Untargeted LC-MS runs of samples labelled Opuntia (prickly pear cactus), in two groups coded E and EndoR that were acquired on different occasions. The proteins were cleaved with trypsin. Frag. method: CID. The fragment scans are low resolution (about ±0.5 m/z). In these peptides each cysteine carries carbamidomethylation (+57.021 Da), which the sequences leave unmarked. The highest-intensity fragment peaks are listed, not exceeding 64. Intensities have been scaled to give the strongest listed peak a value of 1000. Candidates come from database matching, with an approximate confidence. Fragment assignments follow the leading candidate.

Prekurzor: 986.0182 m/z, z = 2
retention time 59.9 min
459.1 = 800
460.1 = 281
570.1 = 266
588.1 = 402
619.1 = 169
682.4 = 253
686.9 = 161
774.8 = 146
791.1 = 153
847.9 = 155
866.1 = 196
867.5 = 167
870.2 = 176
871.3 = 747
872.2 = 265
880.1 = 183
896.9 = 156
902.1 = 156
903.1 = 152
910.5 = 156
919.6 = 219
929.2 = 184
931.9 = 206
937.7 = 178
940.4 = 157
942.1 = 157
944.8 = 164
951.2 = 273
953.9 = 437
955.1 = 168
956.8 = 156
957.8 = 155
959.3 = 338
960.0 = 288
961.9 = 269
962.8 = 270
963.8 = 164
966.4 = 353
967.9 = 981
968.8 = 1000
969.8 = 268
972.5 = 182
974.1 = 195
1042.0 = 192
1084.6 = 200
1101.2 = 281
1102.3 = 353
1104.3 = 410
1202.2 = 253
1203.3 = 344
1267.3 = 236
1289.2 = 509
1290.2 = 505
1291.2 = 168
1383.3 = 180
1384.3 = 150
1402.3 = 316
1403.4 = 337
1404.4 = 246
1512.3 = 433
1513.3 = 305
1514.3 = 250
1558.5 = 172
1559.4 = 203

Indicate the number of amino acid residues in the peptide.
Length: 19 residues.

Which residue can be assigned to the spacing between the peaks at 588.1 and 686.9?
With a residue mass of 99.1, valine (V) matches the gap of 98.8.

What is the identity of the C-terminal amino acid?
It is lysine (K).

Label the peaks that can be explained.
y4+ 459.1
y5+ +E 588.1
y6+ +V 686.9
y8+ +EL 929.2
y10+ +GD 1101.2
y11+ +T 1202.2
y12+ +S 1289.2
y13+ +L 1402.3
y15+ +GV 1558.5
b7+ 682.4
b9+ +ST 870.2
b14+ 1383.3
b15+ +E 1512.3
y4+ isotope 460.1
y12+ isotope 1290.2
b14+ isotope 1384.3
y13+ isotope 1403.4
b15+ isotope 1513.3
y15+ isotope 1559.4

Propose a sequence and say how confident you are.
1. TPTIGVLSTGDELVEPNTK	0.99